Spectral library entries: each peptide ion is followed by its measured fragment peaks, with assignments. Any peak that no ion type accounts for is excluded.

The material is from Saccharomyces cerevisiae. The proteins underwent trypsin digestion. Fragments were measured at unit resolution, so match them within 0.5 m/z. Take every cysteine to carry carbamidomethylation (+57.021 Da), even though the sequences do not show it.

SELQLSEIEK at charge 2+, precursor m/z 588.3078
217.12(15) = b2 | 258.19(6) = y2-H2O | 276.20(11) = y2 | 312.20(9) = b3-H2O |
330.21(31) = b3 | 371.23(4) = y3-H2O | 389.28(6) = y3 | 423.77(12) = y7^2 |
440.26(10) = b4-H2O | 458.26(31) = b4 | 459.27(11) = b4+i | 480.32(41) = y8^2 |
518.32(6) = y4 | 543.35(6) = a5 | 554.32(4) = b5-NH3 | 571.35(17) = b5 |
572.34(5) = b5+i | 579.31(12) = p-H2O^2 | 605.35(91) = y5 | 606.35(27) = y5+i |
640.35(5) = b6-H2O | 718.43(100) = y6 | 719.44(39) = y6+i | 829.46(30) = y7-NH3 |
830.48(12) = y7-NH3+i | 846.49(61) = y7 | 847.50(30) = y7+i | 959.57(39) = y8 |
960.51(9) = y8+i
Assignment confidence: 99%